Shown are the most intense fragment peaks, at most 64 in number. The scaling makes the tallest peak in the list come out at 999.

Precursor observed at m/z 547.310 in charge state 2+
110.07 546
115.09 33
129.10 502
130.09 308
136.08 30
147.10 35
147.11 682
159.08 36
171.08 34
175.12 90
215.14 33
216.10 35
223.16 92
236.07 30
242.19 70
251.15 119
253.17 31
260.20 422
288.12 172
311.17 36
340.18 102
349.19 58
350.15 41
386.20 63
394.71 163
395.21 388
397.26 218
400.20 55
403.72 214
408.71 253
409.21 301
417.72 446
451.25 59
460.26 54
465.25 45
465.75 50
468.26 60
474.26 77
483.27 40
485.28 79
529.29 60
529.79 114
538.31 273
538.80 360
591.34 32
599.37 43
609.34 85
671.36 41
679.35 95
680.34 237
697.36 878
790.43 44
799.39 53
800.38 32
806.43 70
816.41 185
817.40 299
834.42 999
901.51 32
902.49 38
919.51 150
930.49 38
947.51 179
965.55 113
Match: QSLRPDHIK
Probability: 99%
Alternative assignments: none close
PTMs: none | Formula: C47H80N16O14 | Calculated mass: 1092.6040 Da | Matched intensity: 81% | Bonds covered: 6 of 8
Ions assigned: Imm-H 110.07, y1-H2O 129.10, y1-NH3 130.09, y1 147.11, b2 216.10, internal HI-CO 223.16, y2-H2O 242.19, internal HI 251.15, y2 260.20, b3-H2O 311.17, b6-H2O(2+) 340.18, b6(2+) 349.19, internal PDH 350.15, y3 397.26, b7-H2O(2+) 408.71, b7-NH3(2+) 409.21, b7(2+) 417.72, b8-H2O(2+) 465.25, b8-NH3(2+) 465.75, b4-NH3 468.26, b8(2+) 474.26, y8(2+) 483.27, b4 485.28, precursor-H2O(2+) 538.31, precursor-NH3(2+) 538.80, y5-H2O 591.34, y5 609.34, b6-H2O 679.35, b6-NH3 680.34, b6 697.36, a7 806.43, b7-H2O 816.41, b7-NH3 817.40, b7 834.42, a8 919.51, b8-NH3 930.49, b8 947.51, y8 965.55

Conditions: Protease: trypsin. Precursors were fragmented using HCD.